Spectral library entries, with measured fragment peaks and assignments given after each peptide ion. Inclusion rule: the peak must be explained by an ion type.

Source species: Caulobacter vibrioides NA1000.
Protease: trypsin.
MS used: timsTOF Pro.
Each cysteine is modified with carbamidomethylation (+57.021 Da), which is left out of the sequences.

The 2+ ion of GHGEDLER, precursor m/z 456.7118
pic 252.106 intensité 21.0 = b3 / pic 417.245 intensité 14.6 = y3 / pic 447.704 intensité 20.5 = p-H2O^2+ / pic 532.271 intensité 14.2 = y4 / pic 644.289 intensité 5.8 = y5-NH3 / pic 661.315 intensité 15.0 = y5
pic 718.335 intensité 100.0 = y6
How sure: firm, 98%